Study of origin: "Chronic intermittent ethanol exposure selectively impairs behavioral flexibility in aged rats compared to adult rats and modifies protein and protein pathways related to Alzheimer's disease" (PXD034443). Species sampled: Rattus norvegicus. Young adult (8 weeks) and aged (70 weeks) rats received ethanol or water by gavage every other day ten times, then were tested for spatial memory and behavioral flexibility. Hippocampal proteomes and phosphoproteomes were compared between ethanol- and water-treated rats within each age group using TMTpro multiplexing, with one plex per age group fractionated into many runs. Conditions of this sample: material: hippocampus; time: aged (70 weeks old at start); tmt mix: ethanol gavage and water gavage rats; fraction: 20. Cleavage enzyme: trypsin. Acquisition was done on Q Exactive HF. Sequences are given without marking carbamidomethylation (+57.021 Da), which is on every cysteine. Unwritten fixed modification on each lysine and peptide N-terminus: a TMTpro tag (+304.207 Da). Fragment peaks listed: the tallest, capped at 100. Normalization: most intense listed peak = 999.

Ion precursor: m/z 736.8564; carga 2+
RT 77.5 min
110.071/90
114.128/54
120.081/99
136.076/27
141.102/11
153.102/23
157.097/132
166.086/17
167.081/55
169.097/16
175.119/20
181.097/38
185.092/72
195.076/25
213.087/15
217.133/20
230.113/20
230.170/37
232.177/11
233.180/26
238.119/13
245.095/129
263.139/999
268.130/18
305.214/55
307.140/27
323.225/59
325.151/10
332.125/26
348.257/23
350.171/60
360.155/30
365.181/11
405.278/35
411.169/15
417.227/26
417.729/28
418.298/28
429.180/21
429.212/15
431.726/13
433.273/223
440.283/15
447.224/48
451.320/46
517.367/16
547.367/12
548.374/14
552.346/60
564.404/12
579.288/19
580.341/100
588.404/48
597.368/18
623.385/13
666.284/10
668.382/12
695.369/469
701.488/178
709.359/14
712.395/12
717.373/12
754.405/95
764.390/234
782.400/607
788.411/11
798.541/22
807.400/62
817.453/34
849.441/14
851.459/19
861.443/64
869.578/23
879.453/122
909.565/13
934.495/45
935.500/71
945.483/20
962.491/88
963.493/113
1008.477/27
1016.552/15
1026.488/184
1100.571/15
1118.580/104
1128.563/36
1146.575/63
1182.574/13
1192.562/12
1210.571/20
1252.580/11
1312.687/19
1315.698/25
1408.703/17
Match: QFDSPM[Oxidation]PSPF
Chance of being right: 99%
Modifications: oxidation on M6
Calculated monoisotopic mass: 1471.6978 Da
Mass error: +0.3 ppm
Intensity explained: 69%
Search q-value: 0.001
Source protein: Microtubule-associated protein 2 (Map2, P15146)
Protein positions: 308-317
Protein's organism: Rattus norvegicus
Specificity: one end was not made by the enzyme
Peak identities: imm. F at 120.081 | internal-SP-CO at 157.097 | y1 at 166.086 | internal-SP-H2O at 167.081 | internal-SP at 185.092 | internal-PM[Oxidation] at 245.095 | y2 at 263.139 | tag ion at 305.214 | internal-SPM[Oxidation] at 332.125 | y3 at 350.171 | a1 at 405.278 | internal-SPM[Oxidation]P at 429.180 | y4-H2O at 429.212 | b1 at 433.273 | y4 at 447.224 | a2 at 552.346 | b2 at 580.341 | b3 at 695.369 | a4 at 754.405 | b4-H2O at 764.390 | b4 at 782.400 | a5 at 851.459 | b5-H2O at 861.443 | b5 at 879.453 | b6-CH4SO at 962.491 | b6-H2O at 1008.477 | b6 at 1026.488 | b8-CH4SO at 1146.575 | a8 at 1182.574 | b8-H2O at 1192.562 | b8 at 1210.571